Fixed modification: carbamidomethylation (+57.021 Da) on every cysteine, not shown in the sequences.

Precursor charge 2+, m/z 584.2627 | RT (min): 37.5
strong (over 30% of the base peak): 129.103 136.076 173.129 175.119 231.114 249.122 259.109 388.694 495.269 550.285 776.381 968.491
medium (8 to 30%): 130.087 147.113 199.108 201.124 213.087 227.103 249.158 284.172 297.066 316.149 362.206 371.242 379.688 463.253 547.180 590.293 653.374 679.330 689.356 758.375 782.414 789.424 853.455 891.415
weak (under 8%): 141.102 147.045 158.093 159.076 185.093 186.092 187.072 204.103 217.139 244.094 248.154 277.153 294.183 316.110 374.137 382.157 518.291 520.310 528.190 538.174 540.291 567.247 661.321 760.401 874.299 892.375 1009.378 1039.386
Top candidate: EFDPESTGGTK
How sure: 0.99
PTMs: none; Elemental formula: C49H74N12O21; Calculated monoisotopic mass: 1166.5091 Da; Precursor error: +1.5 ppm; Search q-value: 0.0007; Observed mass: 1166.511 Da
Identified fragments: y1 (147.113), y4 (362.206), y5 (463.253), y6 (550.285), y7 (679.330), y8 (776.381), y8++ (388.694), y9 (891.415), y1-H2O (129.103), y1-NH3 (130.087), y7-H2O (661.321), y8-H2O (758.375), y8-H2O++ (379.688), b2-H2O (259.109), b3-H2O (374.137), a2 (249.122)
Probably mixed in: SLDAEIQQHK, charge 2, m/z 584.80; its peaks: b2 (201.124), y2 (284.172), b3 (316.149), y4 (540.291), y5 (653.374), y6 (782.414), y7 (853.455)

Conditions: Biological source: Bombyx mori. Sample details: material: whole animal; time: pupa, day 3 post-pupation; stage: pupa. Proteins were digested with trypsin. Fragmentation: HCD; instrument: Orbitrap Exploris 480.